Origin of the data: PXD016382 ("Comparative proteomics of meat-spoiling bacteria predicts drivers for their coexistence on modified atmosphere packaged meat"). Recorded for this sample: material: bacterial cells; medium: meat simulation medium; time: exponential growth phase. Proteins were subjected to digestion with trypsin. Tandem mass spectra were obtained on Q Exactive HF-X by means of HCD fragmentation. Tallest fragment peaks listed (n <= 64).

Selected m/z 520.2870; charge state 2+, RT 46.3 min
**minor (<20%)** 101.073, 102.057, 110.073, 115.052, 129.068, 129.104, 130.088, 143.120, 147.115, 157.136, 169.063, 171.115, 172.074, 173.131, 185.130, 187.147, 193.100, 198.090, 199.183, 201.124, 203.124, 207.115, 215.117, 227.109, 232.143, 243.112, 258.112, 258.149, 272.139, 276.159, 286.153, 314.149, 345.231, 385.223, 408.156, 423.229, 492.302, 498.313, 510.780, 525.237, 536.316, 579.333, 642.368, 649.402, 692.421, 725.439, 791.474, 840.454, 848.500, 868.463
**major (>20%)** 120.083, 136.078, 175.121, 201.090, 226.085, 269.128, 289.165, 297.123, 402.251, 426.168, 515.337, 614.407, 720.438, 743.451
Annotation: 175.121: y1, 289.165: y2, 402.251: y3, 515.337: y4, 614.407: y5, 743.451: y6, 169.063: b2, 226.085: b3, 297.123: b4, 426.168: b5, 525.237: b6, 272.139: y2-NH3, 385.223: y3-NH3, 498.313: y4-NH3, 725.439: y6-H2O, 408.156: b5-H2O, 198.090: a3, 269.128: a4, 101.073: int GA-CO, 129.068: int GA, 201.090: int AE, 258.112: int GAE, 102.057: Imm-E
First choice: AN[Ammonia-loss]GAEVLINR
Probability correct: 70%
Observed mass: 1038.559 Da